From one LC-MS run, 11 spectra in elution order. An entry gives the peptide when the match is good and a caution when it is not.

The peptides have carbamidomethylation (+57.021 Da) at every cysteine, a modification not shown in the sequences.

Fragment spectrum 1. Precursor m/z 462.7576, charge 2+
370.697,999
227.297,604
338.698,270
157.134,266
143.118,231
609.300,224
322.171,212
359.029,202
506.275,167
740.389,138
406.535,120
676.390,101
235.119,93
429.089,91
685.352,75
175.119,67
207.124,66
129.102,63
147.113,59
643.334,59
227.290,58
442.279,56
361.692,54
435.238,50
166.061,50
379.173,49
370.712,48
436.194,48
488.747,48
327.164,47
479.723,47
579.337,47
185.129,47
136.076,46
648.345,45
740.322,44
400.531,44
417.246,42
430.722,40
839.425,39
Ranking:
1) ALPHAIM[Oxidation]R | 99%
Intensity explained: 49%
Backbone bonds with an ion: 5 of 7
Order not fixed by the main ion series: A1-L2, I6-M7
Identified fragments: 175.119 -> y1, 435.238 -> y3, 506.275 -> y4, 643.334 -> y5, 322.171 -> y5(2+), 740.389 -> y6, 370.697 -> y6(2+), 185.129 -> b2, 442.279 -> y4-CH4SO, 579.337 -> y5-CH4SO, 676.390 -> y6-CH4SO, 338.698 -> y6-CH4SO(2+), 157.134 -> a2

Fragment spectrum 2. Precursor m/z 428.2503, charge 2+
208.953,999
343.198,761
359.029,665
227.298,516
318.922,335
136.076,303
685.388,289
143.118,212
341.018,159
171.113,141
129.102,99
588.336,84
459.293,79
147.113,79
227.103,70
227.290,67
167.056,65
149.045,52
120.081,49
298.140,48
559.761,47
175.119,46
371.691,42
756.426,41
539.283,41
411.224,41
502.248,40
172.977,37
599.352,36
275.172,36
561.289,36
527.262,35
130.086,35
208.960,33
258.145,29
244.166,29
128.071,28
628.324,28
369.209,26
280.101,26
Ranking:
1) VAPEALQK | 99%
Intensity explained: 35%
Backbone bonds with an ion: 6 of 7
Protein: Scaffold protein ILK (ILK, Q13418)
Taxon: Homo sapiens
Order not fixed by the main ion series: A5-L6
Identified fragments: 147.113 -> y1, 275.172 -> y2, 459.293 -> y4, 588.336 -> y5, 685.388 -> y6, 343.198 -> y6(2+), 756.426 -> y7, 171.113 -> b2, 129.102 -> y1-H2O, 130.086 -> y1-NH3, 258.145 -> y2-NH3, 143.118 -> a2, 298.140 -> internal-APE, 411.224 -> internal-PEAL, 539.283 -> internal-PEALQ

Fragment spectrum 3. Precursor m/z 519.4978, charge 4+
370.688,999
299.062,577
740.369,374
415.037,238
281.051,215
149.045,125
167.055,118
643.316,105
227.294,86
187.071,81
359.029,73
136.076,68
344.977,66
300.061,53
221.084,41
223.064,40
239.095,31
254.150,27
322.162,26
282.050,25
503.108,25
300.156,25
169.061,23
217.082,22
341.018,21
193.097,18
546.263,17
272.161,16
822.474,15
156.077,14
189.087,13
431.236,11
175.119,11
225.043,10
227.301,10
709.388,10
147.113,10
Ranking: unidentified

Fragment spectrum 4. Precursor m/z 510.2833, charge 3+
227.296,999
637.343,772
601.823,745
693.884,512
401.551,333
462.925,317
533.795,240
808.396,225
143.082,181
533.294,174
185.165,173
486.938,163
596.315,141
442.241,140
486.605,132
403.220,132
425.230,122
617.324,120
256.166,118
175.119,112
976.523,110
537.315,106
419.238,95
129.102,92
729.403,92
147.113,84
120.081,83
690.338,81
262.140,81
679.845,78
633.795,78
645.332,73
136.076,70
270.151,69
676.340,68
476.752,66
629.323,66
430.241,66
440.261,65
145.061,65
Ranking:
1) AALAHLDRGSPPPAR | 99%
Intensity explained: 53%
Backbone bonds with an ion: 10 of 14
Order not fixed by the main ion series: R8-S10, P12-A14
Identified fragments: 175.119 -> y1, 440.261 -> y4, 537.315 -> y5, 419.238 -> y8(2+), 476.752 -> y9(2+), 533.294 -> y10(2+), 601.823 -> y11(2+), 637.343 -> y12(2+), 425.230 -> y12(3+), 693.884 -> y13(2+), 462.925 -> y13(3+), 729.403 -> y14(2+), 486.605 -> y14(3+), 143.082 -> b2, 256.166 -> b3, 145.061 -> internal-GS, 442.241 -> internal-LDRG, 486.938 -> y14(3+) M+1

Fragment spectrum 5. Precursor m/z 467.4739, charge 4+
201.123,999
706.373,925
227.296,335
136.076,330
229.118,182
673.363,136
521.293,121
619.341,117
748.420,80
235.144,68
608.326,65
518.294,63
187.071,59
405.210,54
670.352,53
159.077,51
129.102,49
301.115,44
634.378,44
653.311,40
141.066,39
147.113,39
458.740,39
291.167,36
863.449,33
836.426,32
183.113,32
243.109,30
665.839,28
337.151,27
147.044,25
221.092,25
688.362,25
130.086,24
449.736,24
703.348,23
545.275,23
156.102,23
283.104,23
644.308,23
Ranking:
1) YGNQVSEHTLGTVHTHS | 70%
Identified fragments: 243.109 -> y2, 545.275 -> y10(2+), 653.311 -> y12(2+), 221.092 -> b2, 644.308 -> b12(2+), 136.076 -> Y immonium

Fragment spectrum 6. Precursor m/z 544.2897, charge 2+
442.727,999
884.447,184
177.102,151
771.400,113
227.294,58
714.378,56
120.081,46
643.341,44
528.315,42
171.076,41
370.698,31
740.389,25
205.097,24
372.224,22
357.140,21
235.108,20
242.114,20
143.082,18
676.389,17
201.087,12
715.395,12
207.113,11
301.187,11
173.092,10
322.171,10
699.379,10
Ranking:
1) YALPHAIM[Oxidation]R | 55%
Identified fragments: 643.341 -> y5, 322.171 -> y5(2+), 740.389 -> y6, 370.698 -> y6(2+), 235.108 -> b2, 676.389 -> y6-CH4SO, 207.113 -> a2

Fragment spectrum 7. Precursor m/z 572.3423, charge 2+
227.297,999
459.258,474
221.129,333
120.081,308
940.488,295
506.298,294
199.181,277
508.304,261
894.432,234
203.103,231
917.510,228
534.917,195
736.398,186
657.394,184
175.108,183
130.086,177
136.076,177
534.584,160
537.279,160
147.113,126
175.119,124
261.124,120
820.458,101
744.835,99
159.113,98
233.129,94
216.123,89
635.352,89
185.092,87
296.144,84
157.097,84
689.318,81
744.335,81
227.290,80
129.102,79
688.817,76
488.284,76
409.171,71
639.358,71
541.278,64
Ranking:
1) LIPYVLNPSK | 90%
Intensity explained: 25%
Backbone bonds with an ion: 4 of 9
Protein: Atlastin-3 (ATL3, Q6DD88)
Taxon: Homo sapiens
Order not fixed by the main ion series: V5-S9
Identified fragments: 147.113 -> y1, 657.394 -> y6, 820.458 -> y7, 917.510 -> y8, 459.258 -> y8(2+), 129.102 -> y1-H2O, 130.086 -> y1-NH3, 199.181 -> a2, 136.076 -> Y immonium

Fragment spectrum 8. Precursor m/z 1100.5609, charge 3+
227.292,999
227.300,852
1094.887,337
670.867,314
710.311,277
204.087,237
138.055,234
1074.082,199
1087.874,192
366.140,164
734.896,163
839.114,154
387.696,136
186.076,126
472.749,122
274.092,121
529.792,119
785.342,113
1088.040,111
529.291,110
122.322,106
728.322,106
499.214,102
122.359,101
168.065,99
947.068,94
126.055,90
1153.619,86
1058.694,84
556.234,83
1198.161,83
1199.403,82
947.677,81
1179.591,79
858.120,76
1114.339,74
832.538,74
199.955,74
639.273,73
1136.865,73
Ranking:
1) GPSGEAGTAGPP[Oxidation]GTP[Oxidation]GPQGLLGAP[Oxidation]GILGLP[Oxidation]GSRGER | 35%
Identified fragments: 387.696 -> y7(2+), 472.749 -> y9(2+), 529.291 -> y10(2+), 670.867 -> y13(2+), 734.896 -> y15(2+), 1074.082 -> y22(2+), 499.214 -> b6, 556.234 -> b7, 728.322 -> b9, 785.342 -> b10, 639.273 -> b8-H2O, 710.311 -> b9-H2O, 1094.887 -> precursor-NH3(3+), 529.792 -> y10(2+) M+1

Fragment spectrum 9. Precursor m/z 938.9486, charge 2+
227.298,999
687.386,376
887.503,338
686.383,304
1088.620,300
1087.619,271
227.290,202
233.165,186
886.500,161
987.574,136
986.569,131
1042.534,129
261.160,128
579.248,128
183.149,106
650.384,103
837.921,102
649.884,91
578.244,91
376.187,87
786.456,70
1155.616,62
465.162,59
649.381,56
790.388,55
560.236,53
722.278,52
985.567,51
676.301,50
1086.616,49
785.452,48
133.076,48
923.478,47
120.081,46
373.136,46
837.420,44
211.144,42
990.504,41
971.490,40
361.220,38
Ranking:
1) ADGEYWLGLQNM[Oxidation]HLLT | 60%
Identified fragments: 1042.534 -> y9, 1155.616 -> y10, 373.136 -> b4, 722.278 -> b6

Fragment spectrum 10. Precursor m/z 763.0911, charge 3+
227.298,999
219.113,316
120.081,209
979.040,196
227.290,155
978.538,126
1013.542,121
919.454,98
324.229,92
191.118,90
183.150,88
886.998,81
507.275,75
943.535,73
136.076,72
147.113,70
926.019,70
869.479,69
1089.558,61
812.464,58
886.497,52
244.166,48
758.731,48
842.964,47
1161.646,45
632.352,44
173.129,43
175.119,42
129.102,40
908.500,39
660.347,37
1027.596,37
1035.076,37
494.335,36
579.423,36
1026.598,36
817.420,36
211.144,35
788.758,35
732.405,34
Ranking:
1) FALPSPQHILGLPVGQHIYLS | 90%
Intensity explained: 39%
Backbone bonds with an ion: 7 of 20
Protein: NADH-cytochrome b5 reductase 3 (CYB5R3, P00387)
Taxon: Homo sapiens
Order not fixed by the main ion series: F1-A2, P4-S5, P6-G11, P13-V14, G15-Y19, L20-S21
Identified fragments: 817.420 -> y7, 1013.542 -> y9, 507.275 -> y9(2+), 886.497 -> y16(2+), 978.538 -> y18(2+), 219.113 -> b2, 1161.646 -> b11, 1035.076 -> b19(2+), 191.118 -> a2, 632.352 -> internal-PVGQHI, 660.347 -> internal-PSPQHI, 120.081 -> F immonium, 136.076 -> Y immonium, 886.998 -> y16(2+) M+1, 979.040 -> y18(2+) M+1

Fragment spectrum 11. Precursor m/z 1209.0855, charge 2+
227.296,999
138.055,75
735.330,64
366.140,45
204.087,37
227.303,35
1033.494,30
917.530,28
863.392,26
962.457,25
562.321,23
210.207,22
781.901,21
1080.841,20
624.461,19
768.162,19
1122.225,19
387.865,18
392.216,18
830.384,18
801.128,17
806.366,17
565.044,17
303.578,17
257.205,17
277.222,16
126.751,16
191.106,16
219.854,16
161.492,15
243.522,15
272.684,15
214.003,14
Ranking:
1) VLGDLNQDGFPDIAVGAPFDGDGK | 60%
Identified fragments: 735.330 -> y7, 806.366 -> y8, 863.392 -> y9, 962.457 -> y10, 1033.494 -> y11, 830.384 -> y17-H2O(2+)

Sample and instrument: The sample analysed here came from Homo sapiens. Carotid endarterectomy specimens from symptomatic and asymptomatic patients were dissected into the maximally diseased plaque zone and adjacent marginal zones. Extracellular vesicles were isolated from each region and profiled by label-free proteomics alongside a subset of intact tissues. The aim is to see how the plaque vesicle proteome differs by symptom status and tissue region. Enzyme: trypsin. Fragmentation by HCD; spectra measured on Orbitrap Exploris 480.